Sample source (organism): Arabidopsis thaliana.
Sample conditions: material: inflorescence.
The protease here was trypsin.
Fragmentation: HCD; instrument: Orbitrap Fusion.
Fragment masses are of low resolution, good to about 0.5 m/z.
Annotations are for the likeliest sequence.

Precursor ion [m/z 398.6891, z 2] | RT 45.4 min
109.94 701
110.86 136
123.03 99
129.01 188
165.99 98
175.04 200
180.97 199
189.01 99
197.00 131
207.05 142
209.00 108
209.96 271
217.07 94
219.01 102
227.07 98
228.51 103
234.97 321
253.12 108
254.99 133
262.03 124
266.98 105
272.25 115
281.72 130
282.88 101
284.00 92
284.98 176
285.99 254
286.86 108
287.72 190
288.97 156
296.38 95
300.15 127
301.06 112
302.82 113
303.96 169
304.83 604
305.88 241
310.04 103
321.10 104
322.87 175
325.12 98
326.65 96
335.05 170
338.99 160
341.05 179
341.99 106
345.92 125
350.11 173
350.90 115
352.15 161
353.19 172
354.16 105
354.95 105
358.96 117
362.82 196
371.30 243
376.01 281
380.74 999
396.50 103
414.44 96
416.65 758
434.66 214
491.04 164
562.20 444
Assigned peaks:
| m/z | ion |
|---|---|
| 175.04 | y1 +R |
| 262.03 | y2 +S |
| 376.01 | y3 +N |
| 491.04 | y4 +D |
| 562.20 | y5 +A |
| 234.97 | b2 +PH |
| 207.05 | a2 |
| 109.94 | immonium H |
Ranking:
- PHADNSR 99%
Modifications: none
Chemical formula: C31H49N13O12
Calculated mass: 795.3624 Da
Precursor error: +1.6 ppm
Intensity explained: 20%
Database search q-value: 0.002
Measured neutral mass: 795.364 Da
Specificity: one end was not made by the enzyme
Stretches of unproven order: P1-H2